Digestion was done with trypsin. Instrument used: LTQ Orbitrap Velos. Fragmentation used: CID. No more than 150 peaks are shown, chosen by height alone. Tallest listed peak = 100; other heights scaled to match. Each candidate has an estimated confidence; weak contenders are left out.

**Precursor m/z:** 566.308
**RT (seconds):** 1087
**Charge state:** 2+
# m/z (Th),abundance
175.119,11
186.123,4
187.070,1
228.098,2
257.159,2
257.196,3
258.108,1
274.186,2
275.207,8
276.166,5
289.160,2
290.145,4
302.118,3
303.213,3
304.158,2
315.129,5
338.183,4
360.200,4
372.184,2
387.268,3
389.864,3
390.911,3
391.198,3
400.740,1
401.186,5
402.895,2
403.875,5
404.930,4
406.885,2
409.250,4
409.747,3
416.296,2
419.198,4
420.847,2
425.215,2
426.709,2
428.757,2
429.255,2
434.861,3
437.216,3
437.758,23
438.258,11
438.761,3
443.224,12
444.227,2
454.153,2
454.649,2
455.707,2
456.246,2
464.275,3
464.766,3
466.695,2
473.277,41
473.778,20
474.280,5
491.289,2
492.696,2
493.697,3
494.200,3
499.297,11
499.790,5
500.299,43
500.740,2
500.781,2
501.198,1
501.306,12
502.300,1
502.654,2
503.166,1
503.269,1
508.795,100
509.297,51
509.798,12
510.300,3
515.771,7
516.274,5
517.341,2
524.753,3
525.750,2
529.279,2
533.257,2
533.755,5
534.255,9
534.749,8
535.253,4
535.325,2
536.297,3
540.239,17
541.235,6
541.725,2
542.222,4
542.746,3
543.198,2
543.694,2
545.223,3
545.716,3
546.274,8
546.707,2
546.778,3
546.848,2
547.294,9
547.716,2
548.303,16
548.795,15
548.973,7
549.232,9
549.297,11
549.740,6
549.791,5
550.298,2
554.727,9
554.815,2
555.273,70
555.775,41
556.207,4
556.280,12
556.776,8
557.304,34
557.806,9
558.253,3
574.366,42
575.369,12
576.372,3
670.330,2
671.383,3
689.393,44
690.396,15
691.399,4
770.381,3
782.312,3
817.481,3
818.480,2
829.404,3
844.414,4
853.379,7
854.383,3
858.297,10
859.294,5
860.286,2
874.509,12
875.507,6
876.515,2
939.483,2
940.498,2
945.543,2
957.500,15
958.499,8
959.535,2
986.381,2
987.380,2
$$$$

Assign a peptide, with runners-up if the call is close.
DAAGKDGTIKR - very high

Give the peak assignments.
175.119 [y1]; 186.123 [internal GK]; 187.070 [b2]; 257.159 [internal AGK]; 258.108 [b3]; 303.213 [y2]; 315.129 [b4]; 409.250 [y7++]; 409.747 [y7++ M+1]; 416.296 [y3]; 425.215 [b5-H2O]; 428.757 [y8-H2O++]; 437.758 [y8++]; 438.258 [y8++ M+1]; 438.761 [y8++ M+2]; 443.224 [b5]; 444.227 [b5 M+1]; 464.275 [y9-H2O++]; 464.766 [y9-NH3++]; 473.277 [y9++]; 473.778 [y9++ M+1]; 474.280 [y9++ M+2]; 499.790 [y10-H2O++]; 508.795 [y10++]; 509.297 [y10++ M+1]; 509.798 [y10++ M+2]; 510.300 [y10++ M+3]; 517.341 [y4]; 540.239 [b6-H2O]; 557.304 [parent-H2O++]; 557.806 [parent-H2O++ M+1]; 558.253 [b6]; 574.366 [y5]; 575.369 [y5 M+1]; 576.372 [y5 M+2]; 671.383 [y6-H2O]; 689.393 [y6]; 690.396 [y6 M+1]; 691.399 [y6 M+2]; 817.481 [y7]; 818.480 [y7 M+1]; 829.404 [b9]; 874.509 [y8]; 875.507 [y8 M+1]; 876.515 [y8 M+2]; 939.483 [b10-H2O]; 945.543 [y9]; 957.500 [b10]; 958.499 [b10 M+1]